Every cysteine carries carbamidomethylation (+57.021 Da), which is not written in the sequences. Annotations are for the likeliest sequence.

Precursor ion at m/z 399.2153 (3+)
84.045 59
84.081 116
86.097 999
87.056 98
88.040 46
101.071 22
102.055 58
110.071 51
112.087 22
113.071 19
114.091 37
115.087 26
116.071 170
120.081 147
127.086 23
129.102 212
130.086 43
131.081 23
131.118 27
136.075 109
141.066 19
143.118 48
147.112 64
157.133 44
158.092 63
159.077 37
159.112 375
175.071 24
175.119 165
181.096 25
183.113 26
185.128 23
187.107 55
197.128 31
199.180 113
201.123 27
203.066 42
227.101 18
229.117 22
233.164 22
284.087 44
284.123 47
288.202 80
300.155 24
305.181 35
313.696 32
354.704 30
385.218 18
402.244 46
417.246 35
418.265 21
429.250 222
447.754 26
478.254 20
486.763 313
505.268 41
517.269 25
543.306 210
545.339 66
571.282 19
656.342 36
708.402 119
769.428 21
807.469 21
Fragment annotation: 175.119 is y1+; 288.202 is y2+; 417.246 is y3+; 545.339 is y4+; 708.402 is y5+; 354.704 is y5++; 807.469 is y6+; 447.754 is y7++; 505.268 is y8++; 187.107 is b2+; 158.092 is y1-NH3+; 284.123 is b3-H2O+; 159.112 is a2+; 175.071 is internal DS-CO; 203.066 is internal DS; 84.045 is immonium E-H2O; 84.081 is immonium K-NH3; 86.097 is immonium L/I; 88.040 is immonium D; 102.055 is immonium E; 112.087 is immonium R-NH3; 136.075 is immonium Y
Best match: SVDSVYKELR (99%)
Monoisotopic mass: 1194.6245 Da | Precursor mass error: -0.3 ppm | Matched intensity: 51% | Bond coverage: 8 of 9 | Neutral mass: 1194.624 Da

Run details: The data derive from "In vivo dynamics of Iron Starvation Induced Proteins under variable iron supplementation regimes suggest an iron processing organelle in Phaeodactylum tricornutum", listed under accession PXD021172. Sample species: Phaeodactylum tricornutum. The digesting enzyme was trypsin. MS instrument: Q Exactive Plus.